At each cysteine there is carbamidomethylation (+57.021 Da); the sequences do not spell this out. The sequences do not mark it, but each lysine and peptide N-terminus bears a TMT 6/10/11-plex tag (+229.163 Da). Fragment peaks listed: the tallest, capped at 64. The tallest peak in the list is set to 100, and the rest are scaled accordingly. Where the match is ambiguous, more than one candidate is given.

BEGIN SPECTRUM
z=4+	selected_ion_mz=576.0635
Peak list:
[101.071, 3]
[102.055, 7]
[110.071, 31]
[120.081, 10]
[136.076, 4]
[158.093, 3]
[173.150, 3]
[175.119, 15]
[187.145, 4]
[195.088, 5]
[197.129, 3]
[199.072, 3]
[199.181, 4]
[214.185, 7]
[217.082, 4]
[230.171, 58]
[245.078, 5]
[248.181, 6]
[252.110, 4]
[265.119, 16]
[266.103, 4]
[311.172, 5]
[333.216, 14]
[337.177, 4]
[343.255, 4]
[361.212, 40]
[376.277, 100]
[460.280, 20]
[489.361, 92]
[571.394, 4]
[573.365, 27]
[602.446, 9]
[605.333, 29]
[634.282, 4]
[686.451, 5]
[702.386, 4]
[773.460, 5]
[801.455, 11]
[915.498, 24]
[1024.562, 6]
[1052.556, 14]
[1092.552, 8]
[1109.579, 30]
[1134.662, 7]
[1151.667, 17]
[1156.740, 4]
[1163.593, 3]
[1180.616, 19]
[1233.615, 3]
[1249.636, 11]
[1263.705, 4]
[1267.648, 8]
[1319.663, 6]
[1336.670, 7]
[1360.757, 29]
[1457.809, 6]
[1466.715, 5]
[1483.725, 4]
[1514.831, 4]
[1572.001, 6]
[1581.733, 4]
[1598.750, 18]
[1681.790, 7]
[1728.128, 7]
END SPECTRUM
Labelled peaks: y1+ +K 376.277; y2+ +L 489.361; y3+ +L 602.446; b1+ +M 361.212; b3+ +PF 605.333; b4+ +P 702.386; b5+ +V 801.455; b6+ +N 915.498; b7+ +H 1052.556; b8+ +G 1109.579; b9+ +A 1180.616; b10+ +S 1267.648; b12+ +SE 1483.725; b13+ +D 1598.750; b8-NH3+ 1092.552; b9-NH3+ 1163.593; b10-H2O+ 1249.636; b11-H2O+ 1336.670; b13-NH3+ 1581.733; b14-H2O+ 1681.790; a1+ 333.216; a5+ 773.460; a7+ 1024.562; HG internal 195.088; PV internal 197.129; SE-H2O internal 199.072; SE internal 217.082; ED internal 245.078; NH internal 252.110; PVN internal 311.172; Imm-E 102.055; Imm-H 110.071; Imm-F 120.081; tag ion 230.171
Leading candidate: MPFPVNHGASSEDTLLK
Match probability: 99%
Formula: C97[13C]8H167N23[15N]2O30S | Error: +0.4 ppm | Intensity explained: 72% | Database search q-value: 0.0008 | Taxon: Homo sapiens | Observed mass: 2300.225 Da

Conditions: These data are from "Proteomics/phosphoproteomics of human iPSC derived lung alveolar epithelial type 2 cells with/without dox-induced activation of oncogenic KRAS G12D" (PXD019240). This one is from Homo sapiens. Digested with trypsin. Spectrometer: Q Exactive HF-X. The software merged each recognised isotope cluster into one peak at charge 1.